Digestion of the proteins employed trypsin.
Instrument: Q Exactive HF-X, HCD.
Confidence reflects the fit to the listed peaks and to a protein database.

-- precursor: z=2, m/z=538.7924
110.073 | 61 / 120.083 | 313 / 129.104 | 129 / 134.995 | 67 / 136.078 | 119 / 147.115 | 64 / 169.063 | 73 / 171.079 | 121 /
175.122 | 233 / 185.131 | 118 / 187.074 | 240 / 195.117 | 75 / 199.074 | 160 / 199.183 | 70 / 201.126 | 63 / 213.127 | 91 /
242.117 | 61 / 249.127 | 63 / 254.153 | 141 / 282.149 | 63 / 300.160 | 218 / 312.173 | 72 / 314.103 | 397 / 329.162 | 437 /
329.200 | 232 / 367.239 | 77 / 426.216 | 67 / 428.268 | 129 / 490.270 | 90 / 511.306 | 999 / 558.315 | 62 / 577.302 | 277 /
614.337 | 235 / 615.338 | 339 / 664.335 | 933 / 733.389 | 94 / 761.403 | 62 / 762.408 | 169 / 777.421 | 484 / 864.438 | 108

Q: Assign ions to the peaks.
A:
mz,ion
175.122,y1 +R
490.270,y4 +SID
577.302,y5 +S
664.335,y6 +S
777.421,y7 +I
187.074,b2 +EG
300.160,b3 +I
169.063,b2-H2O
282.149,b3-H2O

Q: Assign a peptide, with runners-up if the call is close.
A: EGIISSSIDR
Match probability: 0.99
Alternatives: none

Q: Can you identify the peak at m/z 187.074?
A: m/z 187.074 is due to b2, that is, the first 2 residues (EG), charge 1+.

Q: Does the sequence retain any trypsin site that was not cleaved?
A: Count: 0.

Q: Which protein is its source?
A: Heme-degrading monooxygenase IsdG (BTBSAS_40094, A0A1D2LU95, Brochothrix thermosphacta), residues 93 to 102.

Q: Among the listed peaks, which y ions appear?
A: y1, y4, y5, y6 and y7.